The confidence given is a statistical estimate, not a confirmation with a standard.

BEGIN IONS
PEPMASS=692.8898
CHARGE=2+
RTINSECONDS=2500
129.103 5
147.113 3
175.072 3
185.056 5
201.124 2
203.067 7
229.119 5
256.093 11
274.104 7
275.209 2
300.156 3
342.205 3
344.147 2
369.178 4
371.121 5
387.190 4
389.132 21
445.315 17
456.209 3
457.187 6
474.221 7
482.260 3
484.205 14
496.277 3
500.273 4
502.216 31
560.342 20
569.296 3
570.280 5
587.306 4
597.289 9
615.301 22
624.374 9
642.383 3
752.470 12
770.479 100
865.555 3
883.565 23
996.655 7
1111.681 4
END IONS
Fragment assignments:
129.103	y1-H2O
147.113	y1
175.072	a2
185.056	b2-H2O
201.124	internal-DL-CO
203.067	b2
229.119	internal-DL
256.093	b3-H2O
274.104	b3
275.209	y2
300.156	internal-ADL
342.205	internal-DLL
371.121	b4-H2O
387.190	internal-SADL
389.132	b4
445.315	y4
474.221	a5
484.205	b5-H2O
496.277	internal-PLDGL
502.216	b5
560.342	y5
587.306	a6
597.289	b6-H2O
615.301	b6
624.374	internal-PLDGLK
752.470	y7-H2O
770.479	y7
865.555	y8-H2O
883.565	y8
996.655	y9
1111.681	y10
Proposed peptides:
- DSADLLPLDGLKK | firm, 99%
Modifications: none
Elemental formula: C61H105N15O21
Cleavages seen: 9 of 12
Protein: Nuclear receptor-interacting protein 3 (NRIP3, Q9NQ35)
Measured neutral mass: 1383.765 Da

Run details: Sample origin: Homo sapiens. Proteins were proteolysed with trypsin. Dissociation method: HCD.